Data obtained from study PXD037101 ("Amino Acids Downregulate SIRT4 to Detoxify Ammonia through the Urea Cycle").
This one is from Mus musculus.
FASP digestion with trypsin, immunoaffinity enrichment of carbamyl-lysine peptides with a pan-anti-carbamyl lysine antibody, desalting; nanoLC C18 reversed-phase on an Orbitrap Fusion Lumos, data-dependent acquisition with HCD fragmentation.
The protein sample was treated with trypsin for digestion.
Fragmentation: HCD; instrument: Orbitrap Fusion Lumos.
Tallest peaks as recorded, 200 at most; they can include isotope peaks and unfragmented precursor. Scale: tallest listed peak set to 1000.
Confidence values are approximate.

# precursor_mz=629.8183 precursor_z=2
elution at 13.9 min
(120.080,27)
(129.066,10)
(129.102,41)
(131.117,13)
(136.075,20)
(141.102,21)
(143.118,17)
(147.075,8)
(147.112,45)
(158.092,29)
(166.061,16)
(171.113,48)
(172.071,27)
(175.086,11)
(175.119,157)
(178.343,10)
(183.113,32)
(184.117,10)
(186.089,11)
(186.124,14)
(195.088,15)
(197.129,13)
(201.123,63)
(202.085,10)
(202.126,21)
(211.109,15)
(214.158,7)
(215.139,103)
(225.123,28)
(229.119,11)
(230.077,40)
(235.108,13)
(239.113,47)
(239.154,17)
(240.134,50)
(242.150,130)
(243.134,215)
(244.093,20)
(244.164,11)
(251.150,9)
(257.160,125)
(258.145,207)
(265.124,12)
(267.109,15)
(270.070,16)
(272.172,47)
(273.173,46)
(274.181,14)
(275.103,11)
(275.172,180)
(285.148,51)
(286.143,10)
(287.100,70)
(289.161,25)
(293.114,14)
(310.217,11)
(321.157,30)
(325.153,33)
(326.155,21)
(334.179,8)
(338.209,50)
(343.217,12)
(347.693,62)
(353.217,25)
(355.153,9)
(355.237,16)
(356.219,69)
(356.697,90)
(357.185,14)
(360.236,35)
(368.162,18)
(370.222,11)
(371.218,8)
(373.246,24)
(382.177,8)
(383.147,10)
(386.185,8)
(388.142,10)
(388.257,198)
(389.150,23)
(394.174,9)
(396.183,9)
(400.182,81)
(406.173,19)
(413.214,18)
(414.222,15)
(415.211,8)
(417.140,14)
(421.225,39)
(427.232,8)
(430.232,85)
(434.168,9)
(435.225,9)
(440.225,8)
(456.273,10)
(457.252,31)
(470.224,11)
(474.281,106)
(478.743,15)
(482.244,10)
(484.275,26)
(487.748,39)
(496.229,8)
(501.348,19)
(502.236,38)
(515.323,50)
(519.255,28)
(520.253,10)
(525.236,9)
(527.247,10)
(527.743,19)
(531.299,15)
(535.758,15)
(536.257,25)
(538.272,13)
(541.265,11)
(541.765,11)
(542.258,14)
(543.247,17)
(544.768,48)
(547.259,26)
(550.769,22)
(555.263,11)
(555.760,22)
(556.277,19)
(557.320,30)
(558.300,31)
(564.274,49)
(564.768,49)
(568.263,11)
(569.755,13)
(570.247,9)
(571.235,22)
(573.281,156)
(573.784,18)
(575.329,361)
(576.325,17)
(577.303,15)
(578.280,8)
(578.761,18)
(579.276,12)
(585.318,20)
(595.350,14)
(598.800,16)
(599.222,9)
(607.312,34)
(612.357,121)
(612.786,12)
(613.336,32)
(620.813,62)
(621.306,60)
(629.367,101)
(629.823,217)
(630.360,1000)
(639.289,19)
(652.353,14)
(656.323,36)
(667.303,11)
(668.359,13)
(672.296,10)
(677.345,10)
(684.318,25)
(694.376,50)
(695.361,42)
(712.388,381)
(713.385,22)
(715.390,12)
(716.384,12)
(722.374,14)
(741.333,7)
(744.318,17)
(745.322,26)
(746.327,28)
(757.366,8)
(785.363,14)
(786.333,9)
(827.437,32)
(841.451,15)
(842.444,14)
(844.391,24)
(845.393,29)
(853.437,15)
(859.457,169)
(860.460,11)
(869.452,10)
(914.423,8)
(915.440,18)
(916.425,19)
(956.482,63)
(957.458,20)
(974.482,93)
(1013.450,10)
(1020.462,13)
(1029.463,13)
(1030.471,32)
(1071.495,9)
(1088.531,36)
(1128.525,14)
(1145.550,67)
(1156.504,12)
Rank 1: LGNDFHTNK[Carbamidomethyl]R
Confidence: highly likely, 90%
PTMs: carbamidomethylation on K9 | Chemical formula: C53H83N19O17 | Monoisotopic mass: 1257.6214 Da | Explained intensity: 43% | Backbone bonds with an ion: 9 of 9 | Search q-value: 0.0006 | Protein match: Small ribosomal subunit protein eS17 (Rps17, P63276) | Position in protein: 24-33 | Residues whose order the peaks leave open: none
Ions assigned: imm F = 120.080 | a2 = 143.118 | y1-NH3 = 158.092 | b2 = 171.113 | int GN = 172.071 | y1 = 175.119 | int ND-CO = 202.085 | int ND = 230.077 | int HT = 239.113 | a3 = 257.160 | int GND = 287.100 | y2-NH3 = 343.217 | y5-H2O 2+ = 347.693 | y5 2+ = 356.697 | y2 = 360.236 | b4-H2O = 382.177 | int FHT = 386.185 | b4 = 400.182 | y6-H2O 2+ = 421.225 | y6 2+ = 430.232 | int GNDF = 434.168 | y3-H2O = 456.273 | y3-NH3 = 457.252 | y3 = 474.281 | y7-H2O 2+ = 478.743 | y7 2+ = 487.748 | a5 = 519.255 | y8-H2O 2+ = 535.758 | y8-NH3 2+ = 536.257 | int HTNK[Carbamidomethyl] = 538.272 | y8 2+ = 544.768 | b5 = 547.259 | y4-H2O = 557.320 | y4-NH3 = 558.300 | y9-H2O 2+ = 564.274 | y9-NH3 2+ = 564.768 | y9 2+ = 573.281 | y9 2+ isotope = 573.784 | y4 = 575.329 | parent-H2O 2+ = 620.813 | parent-NH3 2+ = 621.306 | parent 2+ = 629.823 | a6 = 656.323 | b6 = 684.318 | y5-H2O = 694.376 | y5-NH3 = 695.361 | y5 = 712.388 | a7 = 757.366 | b7 = 785.363 | y6-H2O = 841.451 | y6-NH3 = 842.444 | y6 = 859.457 | y6 isotope = 860.460 | y7-H2O = 956.482 | y7-NH3 = 957.458 | y7 = 974.482 | y8-NH3 = 1071.495 | y8 = 1088.531 | y9-NH3 = 1128.525 | y9 = 1145.550